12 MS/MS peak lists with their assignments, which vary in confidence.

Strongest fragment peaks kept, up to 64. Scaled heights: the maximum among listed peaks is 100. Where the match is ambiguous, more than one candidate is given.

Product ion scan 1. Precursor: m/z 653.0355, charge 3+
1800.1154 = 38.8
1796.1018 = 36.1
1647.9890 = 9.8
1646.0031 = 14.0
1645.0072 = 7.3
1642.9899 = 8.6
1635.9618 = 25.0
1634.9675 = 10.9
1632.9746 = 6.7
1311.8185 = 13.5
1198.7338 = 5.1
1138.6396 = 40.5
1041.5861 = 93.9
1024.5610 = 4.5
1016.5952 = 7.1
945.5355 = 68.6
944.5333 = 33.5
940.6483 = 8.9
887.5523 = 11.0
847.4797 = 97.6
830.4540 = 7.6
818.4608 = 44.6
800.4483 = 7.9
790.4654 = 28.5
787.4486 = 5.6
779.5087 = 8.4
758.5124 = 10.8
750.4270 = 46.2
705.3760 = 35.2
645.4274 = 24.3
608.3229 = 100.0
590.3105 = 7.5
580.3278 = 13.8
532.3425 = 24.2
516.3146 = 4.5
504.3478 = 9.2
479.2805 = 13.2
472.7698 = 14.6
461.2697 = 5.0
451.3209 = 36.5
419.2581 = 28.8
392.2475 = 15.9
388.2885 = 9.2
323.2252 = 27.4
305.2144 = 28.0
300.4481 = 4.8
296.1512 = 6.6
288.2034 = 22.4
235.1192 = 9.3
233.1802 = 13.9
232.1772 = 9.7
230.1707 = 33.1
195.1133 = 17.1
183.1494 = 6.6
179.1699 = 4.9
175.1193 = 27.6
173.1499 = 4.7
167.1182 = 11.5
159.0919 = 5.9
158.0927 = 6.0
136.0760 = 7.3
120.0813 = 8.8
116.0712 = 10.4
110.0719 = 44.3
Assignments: 175.12 = y1, 288.20 = y2, 516.31 = y4, 750.43 = y6, 847.48 = y7, 944.53 = y8, 472.77 = y8 2+, 1041.59 = y9, 1138.64 = y10, 392.25 = b1, 479.28 = b2, 608.32 = b3, 705.38 = b4, 818.46 = b5, 158.09 = y1-NH3, 830.45 = y7-NH3, 1024.56 = y9-NH3, 461.27 = b2-H2O, 590.31 = b3-H2O, 800.45 = b5-H2O, 580.33 = a3, 790.47 = a5, 167.12 = internal-PP-CO, 195.11 = internal-PP, 235.12 = internal-PH, 110.07 = immonium H, 305.21 = tag ion, 945.54 = y8 13C
Candidate: (tmtpro)-SSEPLPPPPPHVELR at M+1 [almost certain, 99%]

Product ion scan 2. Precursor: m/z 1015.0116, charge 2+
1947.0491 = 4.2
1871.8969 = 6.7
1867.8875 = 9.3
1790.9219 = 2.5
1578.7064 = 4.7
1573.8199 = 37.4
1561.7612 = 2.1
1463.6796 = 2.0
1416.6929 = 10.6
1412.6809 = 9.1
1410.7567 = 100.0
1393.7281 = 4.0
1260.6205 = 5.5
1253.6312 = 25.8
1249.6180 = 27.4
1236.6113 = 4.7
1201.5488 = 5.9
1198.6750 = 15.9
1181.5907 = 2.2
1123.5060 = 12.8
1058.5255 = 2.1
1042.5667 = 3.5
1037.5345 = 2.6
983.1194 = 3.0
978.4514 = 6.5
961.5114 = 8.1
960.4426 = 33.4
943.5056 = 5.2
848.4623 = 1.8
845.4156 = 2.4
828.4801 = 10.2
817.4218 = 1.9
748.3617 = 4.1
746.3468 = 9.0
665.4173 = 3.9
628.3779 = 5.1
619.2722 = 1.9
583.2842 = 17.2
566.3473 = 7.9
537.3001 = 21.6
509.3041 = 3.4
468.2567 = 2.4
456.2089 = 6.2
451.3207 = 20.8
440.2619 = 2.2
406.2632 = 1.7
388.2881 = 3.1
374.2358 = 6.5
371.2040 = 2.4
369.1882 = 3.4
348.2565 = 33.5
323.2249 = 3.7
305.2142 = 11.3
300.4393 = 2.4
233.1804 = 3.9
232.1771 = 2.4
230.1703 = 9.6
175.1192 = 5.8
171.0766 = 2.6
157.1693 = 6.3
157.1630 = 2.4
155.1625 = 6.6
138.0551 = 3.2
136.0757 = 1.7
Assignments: 451.32 = y1, 566.35 = y2, 665.42 = y3, 828.48 = y4, 943.51 = y5, 1042.57 = y6, 1198.68 = y7, 1410.76 = y9, 1573.82 = y10, 456.21 = b1, 619.27 = b2, 1201.55 = b7, 1463.68 = b9, 1578.71 = b10, 1393.73 = y9-NH3, 369.19 = internal-PDR, 371.20 = internal-DRV, 468.26 = internal-PDRV, 583.28 = internal-PDRVD, 746.35 = internal-PDRVDY, 136.08 = immonium Y, 305.21 = tag ion
Candidate: [+304.2071]-C[+47.9847]YPDRVDYVDK[+304.2071] [about even, 40%]

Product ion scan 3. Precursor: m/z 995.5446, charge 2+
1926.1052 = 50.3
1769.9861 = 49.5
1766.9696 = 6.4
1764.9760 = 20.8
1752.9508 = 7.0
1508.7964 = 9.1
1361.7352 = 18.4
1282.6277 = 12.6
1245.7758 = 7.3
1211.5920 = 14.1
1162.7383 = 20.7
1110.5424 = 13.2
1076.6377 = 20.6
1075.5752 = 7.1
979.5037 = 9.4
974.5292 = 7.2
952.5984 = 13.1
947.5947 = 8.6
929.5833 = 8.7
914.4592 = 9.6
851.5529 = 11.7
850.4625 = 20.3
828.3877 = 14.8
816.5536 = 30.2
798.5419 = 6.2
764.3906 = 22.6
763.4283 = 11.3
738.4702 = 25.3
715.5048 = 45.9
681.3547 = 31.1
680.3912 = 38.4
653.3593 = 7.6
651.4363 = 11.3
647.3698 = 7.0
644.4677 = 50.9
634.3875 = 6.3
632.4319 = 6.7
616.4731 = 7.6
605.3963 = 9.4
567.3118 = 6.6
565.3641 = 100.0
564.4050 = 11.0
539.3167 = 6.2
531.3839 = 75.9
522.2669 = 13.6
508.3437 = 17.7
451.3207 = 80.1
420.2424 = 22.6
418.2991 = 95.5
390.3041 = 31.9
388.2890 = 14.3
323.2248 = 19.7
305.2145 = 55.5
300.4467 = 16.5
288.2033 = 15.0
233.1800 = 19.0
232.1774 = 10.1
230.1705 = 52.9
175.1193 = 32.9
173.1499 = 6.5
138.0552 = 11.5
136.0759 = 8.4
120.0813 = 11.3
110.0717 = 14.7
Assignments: 451.32 = y1, 508.34 = y2, 565.36 = y3, 680.39 = y4, 914.46 = y6, 418.30 = b1, 531.38 = b2, 644.47 = b3, 715.50 = b4, 816.55 = b5, 947.59 = b6, 1076.64 = b7, 763.43 = y5-CH4SO, 850.46 = y6-CH4SO, 979.50 = y7-CH4SO, 1110.54 = y8-CH4SO, 1211.59 = y9-CH4SO, 1282.63 = y10-CH4SO, 1508.80 = y12-CH4SO, 798.54 = b5-H2O, 929.58 = b6-H2O, 1361.74 = b10-CH4SO, 390.30 = a1, 616.47 = a3, 305.21 = tag ion
Candidate: (tmtpro)-LLLATMESM(ox)N(deam)GGK(tmtpro) [almost certain, 99%]

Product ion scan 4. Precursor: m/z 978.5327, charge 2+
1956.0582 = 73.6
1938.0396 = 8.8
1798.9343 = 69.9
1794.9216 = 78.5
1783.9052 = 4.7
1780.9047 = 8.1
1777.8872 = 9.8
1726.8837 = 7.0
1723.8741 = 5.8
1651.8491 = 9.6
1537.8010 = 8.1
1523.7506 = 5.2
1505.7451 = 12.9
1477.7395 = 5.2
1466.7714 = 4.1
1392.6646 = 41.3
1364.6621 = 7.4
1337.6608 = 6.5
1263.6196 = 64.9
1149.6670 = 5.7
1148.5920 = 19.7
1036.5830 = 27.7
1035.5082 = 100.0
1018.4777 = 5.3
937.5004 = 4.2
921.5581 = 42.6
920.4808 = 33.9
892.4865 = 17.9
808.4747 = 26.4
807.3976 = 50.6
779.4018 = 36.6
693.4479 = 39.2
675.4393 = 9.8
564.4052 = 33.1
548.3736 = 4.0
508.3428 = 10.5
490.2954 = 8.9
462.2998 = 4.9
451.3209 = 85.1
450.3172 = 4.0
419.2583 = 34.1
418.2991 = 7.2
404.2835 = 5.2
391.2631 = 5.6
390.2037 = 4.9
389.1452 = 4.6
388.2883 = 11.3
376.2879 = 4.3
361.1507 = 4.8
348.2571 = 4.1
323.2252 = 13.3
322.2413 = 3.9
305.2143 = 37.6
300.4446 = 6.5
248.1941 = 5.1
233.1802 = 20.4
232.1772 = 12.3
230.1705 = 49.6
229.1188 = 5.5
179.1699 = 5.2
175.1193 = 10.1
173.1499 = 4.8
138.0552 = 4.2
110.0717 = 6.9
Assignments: 451.32 = y1, 564.41 = y2, 693.45 = y3, 808.47 = y4, 921.56 = y5, 1036.58 = y6, 1149.67 = y7, 1466.77 = y10, 1537.80 = y11, 419.26 = b1, 490.30 = b2, 807.40 = b5, 920.48 = b6, 1035.51 = b7, 1148.59 = b8, 1263.62 = b9, 1392.66 = b10, 1505.75 = b11, 675.44 = y3-H2O, 1018.48 = b7-NH3, 391.26 = a1, 462.30 = a2, 779.40 = a5, 892.49 = a6, 1364.66 = a10, 1956.06 = prec, 229.12 = internal-ID, 389.15 = internal-AD(-h2o)GY, 305.21 = tag ion
Candidate: (tmtpro)-NAD(-h2o)GYIDLDELK(tmtpro) [highly likely, 85%]

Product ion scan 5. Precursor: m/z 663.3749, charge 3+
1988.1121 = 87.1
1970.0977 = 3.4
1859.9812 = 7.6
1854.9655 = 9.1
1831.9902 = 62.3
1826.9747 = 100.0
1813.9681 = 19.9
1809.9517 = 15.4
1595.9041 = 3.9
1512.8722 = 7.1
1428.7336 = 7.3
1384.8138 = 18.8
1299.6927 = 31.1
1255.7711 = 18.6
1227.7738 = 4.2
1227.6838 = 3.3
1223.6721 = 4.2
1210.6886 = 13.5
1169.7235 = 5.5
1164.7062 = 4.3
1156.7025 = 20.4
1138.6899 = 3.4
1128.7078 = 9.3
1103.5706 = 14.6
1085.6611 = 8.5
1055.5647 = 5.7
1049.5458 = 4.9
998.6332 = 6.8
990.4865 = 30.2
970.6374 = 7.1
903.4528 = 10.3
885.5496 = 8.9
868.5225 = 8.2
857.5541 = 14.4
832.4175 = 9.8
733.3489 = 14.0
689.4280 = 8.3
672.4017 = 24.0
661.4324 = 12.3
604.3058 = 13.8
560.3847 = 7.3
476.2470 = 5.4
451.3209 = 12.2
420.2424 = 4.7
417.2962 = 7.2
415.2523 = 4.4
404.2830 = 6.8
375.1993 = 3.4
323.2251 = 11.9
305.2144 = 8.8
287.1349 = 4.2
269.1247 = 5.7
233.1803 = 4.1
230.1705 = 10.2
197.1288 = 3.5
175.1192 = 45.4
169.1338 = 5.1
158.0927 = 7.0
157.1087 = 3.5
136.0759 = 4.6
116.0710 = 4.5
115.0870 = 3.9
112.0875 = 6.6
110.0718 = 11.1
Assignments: 175.12 = y1, 375.20 = y3, 476.25 = y4, 604.31 = y5, 733.35 = y6, 832.42 = y7, 903.45 = y8, 990.49 = y9, 1103.57 = y10, 1299.69 = y12, 1428.73 = y13, 404.28 = b1, 560.38 = b2, 689.43 = b3, 885.55 = b5, 998.63 = b6, 1085.66 = b7, 1156.70 = b8, 1255.77 = b9, 1384.81 = b10, 1512.87 = b11, 157.11 = y1-H2O, 158.09 = y1-NH3, 287.13 = y2-NH3, 672.40 = b3-NH3, 868.52 = b5-NH3, 1138.69 = b8-H2O, 1595.90 = b12-H2O, 661.43 = a3, 857.55 = a5, 970.64 = a6, 1128.71 = a8, 1227.77 = a9, 1988.11 = prec, 169.13 = internal-PV-CO, 197.13 = internal-PV, 112.09 = immonium R-NH3, 305.21 = tag ion
Candidate: (tmtpro)-VREPVISAVEQTAQ(deam)R [almost certain, 99%]

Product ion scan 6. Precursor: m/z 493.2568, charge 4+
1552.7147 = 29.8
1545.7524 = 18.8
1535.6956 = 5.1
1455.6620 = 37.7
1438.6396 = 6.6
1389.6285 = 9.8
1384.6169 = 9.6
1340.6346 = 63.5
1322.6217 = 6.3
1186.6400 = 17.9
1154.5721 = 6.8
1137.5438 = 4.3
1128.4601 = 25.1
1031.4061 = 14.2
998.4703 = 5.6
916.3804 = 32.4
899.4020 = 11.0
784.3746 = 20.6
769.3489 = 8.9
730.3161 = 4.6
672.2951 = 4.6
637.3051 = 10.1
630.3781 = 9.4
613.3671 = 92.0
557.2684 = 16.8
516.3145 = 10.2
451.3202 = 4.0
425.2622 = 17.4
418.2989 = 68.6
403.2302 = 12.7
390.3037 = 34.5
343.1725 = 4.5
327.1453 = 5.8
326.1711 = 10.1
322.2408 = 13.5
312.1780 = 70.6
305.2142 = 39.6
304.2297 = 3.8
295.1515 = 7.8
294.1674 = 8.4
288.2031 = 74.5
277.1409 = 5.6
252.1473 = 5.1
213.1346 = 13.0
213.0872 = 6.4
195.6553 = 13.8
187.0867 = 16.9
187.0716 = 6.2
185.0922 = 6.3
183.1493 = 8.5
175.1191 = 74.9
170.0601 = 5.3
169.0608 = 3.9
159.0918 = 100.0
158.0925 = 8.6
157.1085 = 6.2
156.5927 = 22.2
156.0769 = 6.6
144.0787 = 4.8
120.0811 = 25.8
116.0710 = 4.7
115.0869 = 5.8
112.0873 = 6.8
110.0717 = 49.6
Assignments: 175.12 = y1, 312.18 = y2, 156.59 = y2 2+, 425.26 = y3, 213.13 = y3 2+, 637.31 = y5, 784.37 = y6, 899.40 = y7, 998.47 = y8, 1154.57 = y9, 1340.63 = y11, 1455.66 = y12, 1552.71 = y13, 418.30 = b1, 630.38 = b3, 1186.64 = b8, 1545.75 = b11, 157.11 = y1-H2O, 158.09 = y1-NH3, 294.17 = y2-H2O, 295.15 = y2-NH3, 1137.54 = y9-NH3, 1322.62 = y11-H2O, 1438.64 = y12-NH3, 1535.70 = y13-NH3, 390.30 = a1, 169.06 = internal-GE-H2O, 185.09 = internal-PD-CO, 187.07 = internal-GE, 213.09 = internal-PD, 343.17 = internal-GER, 110.07 = immonium H, 112.09 = immonium R-NH3, 120.08 = immonium F, 305.21 = tag ion
Candidate: (tmtpro)-IPDGERVDFD(-h2o)DIHR [about even, 45%]; alternatively (tmtpro)-IPDGERVDFDD(-h2o)IHR [about even, 45%]

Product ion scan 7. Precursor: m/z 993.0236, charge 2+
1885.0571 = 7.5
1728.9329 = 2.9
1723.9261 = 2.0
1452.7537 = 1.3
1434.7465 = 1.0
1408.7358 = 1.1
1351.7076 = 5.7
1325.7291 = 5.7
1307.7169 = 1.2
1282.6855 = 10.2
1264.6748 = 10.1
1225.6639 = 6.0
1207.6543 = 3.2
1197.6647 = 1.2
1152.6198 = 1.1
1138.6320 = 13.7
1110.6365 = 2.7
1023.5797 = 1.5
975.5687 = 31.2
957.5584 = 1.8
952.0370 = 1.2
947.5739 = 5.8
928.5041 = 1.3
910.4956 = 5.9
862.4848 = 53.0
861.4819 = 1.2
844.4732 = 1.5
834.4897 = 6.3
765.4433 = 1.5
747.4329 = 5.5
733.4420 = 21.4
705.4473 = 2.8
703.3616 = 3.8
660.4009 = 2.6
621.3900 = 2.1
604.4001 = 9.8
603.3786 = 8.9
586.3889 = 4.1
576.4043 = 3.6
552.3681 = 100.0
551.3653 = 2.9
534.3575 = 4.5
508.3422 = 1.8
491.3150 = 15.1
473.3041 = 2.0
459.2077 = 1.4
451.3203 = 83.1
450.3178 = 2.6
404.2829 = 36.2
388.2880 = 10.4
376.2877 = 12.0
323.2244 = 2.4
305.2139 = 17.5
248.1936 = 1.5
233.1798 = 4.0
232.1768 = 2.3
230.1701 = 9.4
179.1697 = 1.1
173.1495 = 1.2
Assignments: 451.32 = y1, 552.37 = y2, 703.36 = y3, 404.28 = b1, 491.32 = b2, 604.40 = b3, 733.44 = b4, 862.48 = b5, 975.57 = b6, 1138.63 = b7, 1225.66 = b8, 1282.69 = b9, 534.36 = y2-H2O, 473.30 = b2-H2O, 586.39 = b3-H2O, 844.47 = b5-H2O, 957.56 = b6-H2O, 1207.65 = b8-H2O, 1264.67 = b9-H2O, 376.29 = a1, 576.40 = a3, 705.45 = a4, 834.49 = a5, 947.57 = a6, 1110.64 = a7, 1197.66 = a8, 459.21 = internal-SLEE, 305.21 = tag ion
Candidate: [+304.2071]-VSLEEIYSGC[+47.9847]TK[+304.2071] [about even, 40%]

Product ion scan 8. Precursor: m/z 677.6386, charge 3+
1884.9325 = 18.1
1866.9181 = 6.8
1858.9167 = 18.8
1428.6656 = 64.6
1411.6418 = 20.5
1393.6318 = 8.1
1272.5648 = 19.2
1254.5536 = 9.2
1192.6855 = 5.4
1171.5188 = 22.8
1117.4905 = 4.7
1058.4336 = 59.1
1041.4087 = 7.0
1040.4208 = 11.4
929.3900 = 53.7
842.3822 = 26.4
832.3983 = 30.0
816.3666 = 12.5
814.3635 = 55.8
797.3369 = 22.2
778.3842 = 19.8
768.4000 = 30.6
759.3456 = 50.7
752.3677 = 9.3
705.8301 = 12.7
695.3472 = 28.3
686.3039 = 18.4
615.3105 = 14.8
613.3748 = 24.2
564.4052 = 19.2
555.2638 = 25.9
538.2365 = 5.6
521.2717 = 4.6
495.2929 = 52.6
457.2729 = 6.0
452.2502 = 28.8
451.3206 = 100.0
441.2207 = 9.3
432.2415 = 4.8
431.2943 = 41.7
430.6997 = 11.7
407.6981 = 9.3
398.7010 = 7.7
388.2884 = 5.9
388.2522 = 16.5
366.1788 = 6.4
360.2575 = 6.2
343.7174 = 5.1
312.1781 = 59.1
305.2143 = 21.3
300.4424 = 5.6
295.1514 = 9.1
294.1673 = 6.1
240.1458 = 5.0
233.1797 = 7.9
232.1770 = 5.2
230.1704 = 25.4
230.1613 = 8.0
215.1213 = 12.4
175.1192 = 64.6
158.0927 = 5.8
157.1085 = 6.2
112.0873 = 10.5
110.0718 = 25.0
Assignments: 175.12 = y1, 312.18 = y2, 441.22 = y3, 555.26 = y4, 686.30 = y5, 814.36 = y6, 929.39 = y7, 1058.43 = y8, 1171.52 = y9, 1272.56 = y10, 1428.67 = y11, 452.25 = b1, 759.35 = b3, 430.70 = b4 2+, 157.11 = y1-H2O, 158.09 = y1-NH3, 294.17 = y2-H2O, 295.15 = y2-NH3, 538.24 = y4-NH3, 797.34 = y6-NH3, 1040.42 = y8-H2O, 1041.41 = y8-NH3, 1254.55 = y10-H2O, 1411.64 = y11-NH3, 705.83 = y11-H2O 2+, 695.35 = b3-CH4SO, 842.38 = b4-H2O, 110.07 = immonium H, 112.09 = immonium R-NH3, 305.21 = tag ion
Candidate: [+304.2071]-M[+15.9949]C[+47.9847]RTLEDQMNEHR [about even, 40%]

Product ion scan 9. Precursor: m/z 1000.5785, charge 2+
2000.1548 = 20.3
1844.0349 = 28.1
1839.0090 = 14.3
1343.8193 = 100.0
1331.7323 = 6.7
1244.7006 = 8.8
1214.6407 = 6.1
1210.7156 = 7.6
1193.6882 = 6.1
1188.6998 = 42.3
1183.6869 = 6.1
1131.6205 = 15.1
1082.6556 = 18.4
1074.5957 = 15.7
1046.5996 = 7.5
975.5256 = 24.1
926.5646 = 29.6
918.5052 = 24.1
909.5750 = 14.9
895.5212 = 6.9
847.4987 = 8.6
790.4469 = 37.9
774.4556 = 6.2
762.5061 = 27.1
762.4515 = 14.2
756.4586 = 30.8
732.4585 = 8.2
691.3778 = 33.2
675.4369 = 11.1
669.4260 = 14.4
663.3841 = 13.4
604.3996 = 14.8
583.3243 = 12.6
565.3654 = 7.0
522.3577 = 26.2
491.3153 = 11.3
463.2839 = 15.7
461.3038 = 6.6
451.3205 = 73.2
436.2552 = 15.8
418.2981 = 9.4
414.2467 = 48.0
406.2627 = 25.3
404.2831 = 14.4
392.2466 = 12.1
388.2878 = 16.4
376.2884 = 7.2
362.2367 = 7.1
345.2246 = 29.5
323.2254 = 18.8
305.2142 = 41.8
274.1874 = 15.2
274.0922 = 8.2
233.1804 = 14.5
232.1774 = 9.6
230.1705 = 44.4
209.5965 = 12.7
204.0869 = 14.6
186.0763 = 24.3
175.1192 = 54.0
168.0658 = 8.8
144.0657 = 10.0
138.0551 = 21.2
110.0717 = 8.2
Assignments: 451.32 = y1, 522.36 = y2, 669.43 = y3, 756.46 = y4, 926.56 = y6, 1082.66 = y8, 1210.72 = y9, 406.26 = b1, 463.28 = b2, 691.38 = b4, 790.45 = b5, 918.51 = b6, 975.53 = b7, 1074.60 = b8, 1131.62 = b9, 1244.70 = b10, 1331.73 = b11, 1193.69 = y9-NH3, 663.38 = a4, 762.45 = a5, 1046.60 = a8, 2000.15 = prec, 305.21 = tag ion
Candidate: (tmtpro)-TGPMVQGVGISFAK(tmtpro) [almost certain, 99%]

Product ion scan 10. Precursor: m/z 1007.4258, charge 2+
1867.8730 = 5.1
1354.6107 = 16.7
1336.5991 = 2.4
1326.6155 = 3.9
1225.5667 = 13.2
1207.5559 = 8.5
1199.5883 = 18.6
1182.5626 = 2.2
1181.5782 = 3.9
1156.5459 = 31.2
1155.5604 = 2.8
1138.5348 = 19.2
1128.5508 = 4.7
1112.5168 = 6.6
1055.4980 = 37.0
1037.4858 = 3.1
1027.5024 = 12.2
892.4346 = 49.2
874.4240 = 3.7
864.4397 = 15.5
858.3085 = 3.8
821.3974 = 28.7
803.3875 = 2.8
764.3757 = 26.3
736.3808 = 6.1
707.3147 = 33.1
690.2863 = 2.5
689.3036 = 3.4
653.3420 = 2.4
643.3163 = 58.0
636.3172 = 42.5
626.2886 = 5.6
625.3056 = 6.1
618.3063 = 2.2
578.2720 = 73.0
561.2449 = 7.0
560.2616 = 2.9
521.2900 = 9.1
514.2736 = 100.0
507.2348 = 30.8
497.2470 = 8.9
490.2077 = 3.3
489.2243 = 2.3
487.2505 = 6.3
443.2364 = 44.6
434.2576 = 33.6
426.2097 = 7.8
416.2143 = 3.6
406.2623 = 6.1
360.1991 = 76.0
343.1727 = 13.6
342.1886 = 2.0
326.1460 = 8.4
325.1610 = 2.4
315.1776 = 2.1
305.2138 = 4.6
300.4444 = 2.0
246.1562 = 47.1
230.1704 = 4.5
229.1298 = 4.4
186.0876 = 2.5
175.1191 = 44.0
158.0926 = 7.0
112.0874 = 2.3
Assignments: 175.12 = y1, 246.16 = y2, 360.20 = y3, 507.23 = y4, 578.27 = y5, 707.31 = y6, 858.31 = y7, 434.26 = b1, 521.29 = b2, 636.32 = b3, 764.38 = b4, 821.40 = b5, 892.43 = b6, 1055.50 = b7, 1156.55 = b8, 158.09 = y1-NH3, 229.13 = y2-NH3, 342.19 = y3-H2O, 343.17 = y3-NH3, 443.24 = y4-CH4SO, 489.22 = y4-H2O, 490.21 = y4-NH3, 514.27 = y5-CH4SO, 561.24 = y5-NH3, 643.32 = y6-CH4SO, 689.30 = y6-H2O, 690.29 = y6-NH3, 618.31 = b3-H2O, 803.39 = b5-H2O, 874.42 = b6-H2O, 1037.49 = b7-H2O, 1138.53 = b8-H2O, 406.26 = a1, 736.38 = a4, 864.44 = a6, 1027.50 = a7, 1128.55 = a8, 186.09 = internal-QG, 112.09 = immonium R-NH3, 305.21 = tag ion
Candidate: [+304.2071]-ESDQGAYTC[+47.9847]EAM[+15.9949]NAR [about even, 40%]

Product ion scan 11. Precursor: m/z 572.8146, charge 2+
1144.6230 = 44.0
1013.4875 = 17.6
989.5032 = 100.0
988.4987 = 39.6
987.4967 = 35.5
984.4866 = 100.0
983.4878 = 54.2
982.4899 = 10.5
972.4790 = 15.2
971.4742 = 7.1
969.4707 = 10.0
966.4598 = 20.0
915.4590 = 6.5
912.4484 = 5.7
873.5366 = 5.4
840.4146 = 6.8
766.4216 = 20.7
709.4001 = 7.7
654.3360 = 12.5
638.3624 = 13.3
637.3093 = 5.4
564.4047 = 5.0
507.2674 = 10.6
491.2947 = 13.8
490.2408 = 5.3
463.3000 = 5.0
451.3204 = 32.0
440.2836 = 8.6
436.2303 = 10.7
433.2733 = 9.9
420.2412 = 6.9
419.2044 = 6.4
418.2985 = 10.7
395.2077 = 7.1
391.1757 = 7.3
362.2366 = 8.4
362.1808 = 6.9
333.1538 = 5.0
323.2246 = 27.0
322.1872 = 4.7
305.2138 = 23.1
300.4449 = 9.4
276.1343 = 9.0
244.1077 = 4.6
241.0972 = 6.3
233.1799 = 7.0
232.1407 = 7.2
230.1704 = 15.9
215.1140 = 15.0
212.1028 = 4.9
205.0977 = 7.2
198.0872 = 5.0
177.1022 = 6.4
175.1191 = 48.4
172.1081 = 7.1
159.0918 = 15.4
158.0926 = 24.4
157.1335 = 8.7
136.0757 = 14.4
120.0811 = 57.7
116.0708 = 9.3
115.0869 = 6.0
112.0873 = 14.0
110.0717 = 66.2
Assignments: 175.12 = y1, 232.14 = y2, 436.23 = y4, 507.27 = y5, 654.34 = y6, 491.29 = b1, 638.36 = b2, 709.40 = b3, 766.42 = b4, 158.09 = y1-NH3, 215.11 = y2-NH3, 362.18 = y3-NH3, 419.20 = y4-NH3, 490.24 = y5-NH3, 637.31 = y6-NH3, 463.30 = a1, 1144.62 = prec, 276.13 = internal-FAG, 333.15 = internal-AGFG, 112.09 = immonium R-NH3, 120.08 = immonium F, 159.09 = immonium W, 305.21 = tag ion
Candidate: (tmtpro)-WFAGFGR [almost certain, 99%]

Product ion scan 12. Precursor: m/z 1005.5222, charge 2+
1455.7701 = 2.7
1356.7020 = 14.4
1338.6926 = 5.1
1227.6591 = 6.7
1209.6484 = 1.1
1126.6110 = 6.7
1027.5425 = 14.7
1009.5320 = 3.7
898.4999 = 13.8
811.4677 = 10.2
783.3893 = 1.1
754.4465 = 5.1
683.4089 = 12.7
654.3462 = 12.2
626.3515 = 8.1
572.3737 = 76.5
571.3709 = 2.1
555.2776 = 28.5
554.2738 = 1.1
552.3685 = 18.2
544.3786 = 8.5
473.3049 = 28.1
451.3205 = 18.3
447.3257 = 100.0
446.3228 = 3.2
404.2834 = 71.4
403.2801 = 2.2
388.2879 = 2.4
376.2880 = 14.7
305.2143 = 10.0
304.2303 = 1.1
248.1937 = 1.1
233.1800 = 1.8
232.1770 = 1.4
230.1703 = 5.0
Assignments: 451.32 = y1, 552.37 = y2, 683.41 = y3, 754.45 = y4, 811.47 = y5, 898.50 = y6, 1027.54 = y7, 1126.61 = y8, 1227.66 = y9, 1356.70 = y10, 1455.77 = y11, 404.28 = b1, 555.28 = b2, 654.35 = b3, 783.39 = b4, 1009.53 = y7-H2O, 1209.65 = y9-H2O, 1338.69 = y10-H2O, 376.29 = a1, 626.35 = a3, 305.21 = tag ion
Candidate: [+304.2071]-VC[+47.9847]VETVESGAMTK[+304.2071] [about even, 40%]

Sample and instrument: This sample is of Homo sapiens origin. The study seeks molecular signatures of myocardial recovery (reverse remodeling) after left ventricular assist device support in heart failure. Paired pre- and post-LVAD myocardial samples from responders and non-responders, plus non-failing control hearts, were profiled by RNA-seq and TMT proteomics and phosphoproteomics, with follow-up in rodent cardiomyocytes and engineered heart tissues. Digestion was done with trypsin. Spectrometer: Q Exactive HF-X. The peak lists were processed by MaxQuant, which moves fragments of known charge to their 1+ m/z.